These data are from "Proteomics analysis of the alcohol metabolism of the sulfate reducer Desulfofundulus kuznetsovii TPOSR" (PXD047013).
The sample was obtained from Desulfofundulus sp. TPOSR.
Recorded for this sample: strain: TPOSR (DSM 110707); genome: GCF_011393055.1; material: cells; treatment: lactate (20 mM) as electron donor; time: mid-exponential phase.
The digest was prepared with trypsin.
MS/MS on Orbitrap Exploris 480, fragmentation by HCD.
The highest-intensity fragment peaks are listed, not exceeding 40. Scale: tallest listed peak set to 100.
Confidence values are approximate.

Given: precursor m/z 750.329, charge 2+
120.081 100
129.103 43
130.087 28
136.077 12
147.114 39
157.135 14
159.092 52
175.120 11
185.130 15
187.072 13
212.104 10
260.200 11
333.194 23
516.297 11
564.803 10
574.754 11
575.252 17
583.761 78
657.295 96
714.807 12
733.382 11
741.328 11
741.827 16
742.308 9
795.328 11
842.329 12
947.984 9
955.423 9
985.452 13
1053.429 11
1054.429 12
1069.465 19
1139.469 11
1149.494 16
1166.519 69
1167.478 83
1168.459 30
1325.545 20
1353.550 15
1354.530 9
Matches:
#1 ADFPNLDEENWK plus a sodium ion in place of a proton (+21.982 Da), site not determined: very likely, 90%
Protein: Adenylylsulfate reductase subunit A (SAMN02745219_03058, A0A1M6L506) | Position in protein: 590-601
Peaks accounted for: {"120.08": "imm(F)", "129.10": "y1-H2O", "130.09": "y1-NH3", "147.11": "y1", "159.09": "imm(W)", "187.07": "b2", "212.10": "PN internal", "333.19": "y2", "574.75": "y9-H2O^2", "575.25": "y9-NH3^2", "583.76": "y9^2", "657.30": "y10^2", "714.81": "y11^2", "741.33": "parent-H2O^2", "741.83": "parent-NH3^2", "795.33": "b7", "842.33": "y6", "955.42": "y7", "1053.43": "b9", "1054.43": "b9+i", "1069.47": "y8", "1139.47": "a10", "1149.49": "y9-NH3", "1166.52": "y9", "1167.48": "b10", "1325.55": "a11", "1353.55": "b11"}